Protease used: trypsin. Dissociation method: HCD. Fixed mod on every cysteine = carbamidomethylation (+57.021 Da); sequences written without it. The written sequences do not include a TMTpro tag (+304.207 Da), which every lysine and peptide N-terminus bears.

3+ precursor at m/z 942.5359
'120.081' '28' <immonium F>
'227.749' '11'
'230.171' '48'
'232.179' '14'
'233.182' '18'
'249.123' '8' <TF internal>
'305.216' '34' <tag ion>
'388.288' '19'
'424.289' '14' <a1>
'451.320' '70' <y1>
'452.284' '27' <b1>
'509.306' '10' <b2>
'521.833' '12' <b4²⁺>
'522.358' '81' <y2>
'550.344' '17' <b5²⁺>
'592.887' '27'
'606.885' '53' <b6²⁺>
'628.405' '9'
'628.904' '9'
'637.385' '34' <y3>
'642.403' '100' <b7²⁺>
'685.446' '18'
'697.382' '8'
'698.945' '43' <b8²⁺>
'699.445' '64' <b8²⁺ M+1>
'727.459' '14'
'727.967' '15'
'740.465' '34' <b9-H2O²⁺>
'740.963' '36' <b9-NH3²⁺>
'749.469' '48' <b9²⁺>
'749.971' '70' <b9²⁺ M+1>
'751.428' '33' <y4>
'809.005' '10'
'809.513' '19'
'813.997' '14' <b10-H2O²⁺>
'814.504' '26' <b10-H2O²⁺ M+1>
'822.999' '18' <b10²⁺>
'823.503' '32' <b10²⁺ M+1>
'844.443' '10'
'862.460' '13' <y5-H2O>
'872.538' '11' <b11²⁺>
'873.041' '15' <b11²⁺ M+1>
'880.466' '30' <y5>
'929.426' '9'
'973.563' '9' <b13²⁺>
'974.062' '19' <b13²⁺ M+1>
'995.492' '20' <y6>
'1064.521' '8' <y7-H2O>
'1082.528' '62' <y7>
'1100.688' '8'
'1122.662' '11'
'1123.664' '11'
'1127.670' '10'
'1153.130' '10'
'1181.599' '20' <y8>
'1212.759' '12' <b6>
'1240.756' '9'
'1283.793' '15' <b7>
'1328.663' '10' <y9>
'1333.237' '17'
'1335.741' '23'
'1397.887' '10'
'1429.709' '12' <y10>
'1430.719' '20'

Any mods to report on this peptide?
No reportable modification.

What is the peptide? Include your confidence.
FGTKGLAITFVSDENDAK
Conf.: almost certain

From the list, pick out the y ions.
y1, y2, y3, y4, y5, y6, y7, y8, y9 and y10.

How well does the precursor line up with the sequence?
Theory gives m/z 942.5337; the error is then +2.3 ppm.

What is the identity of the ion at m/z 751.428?
m/z 751.428 corresponds to y4, i.e. the last 4 residues (NDAK), charge 1+.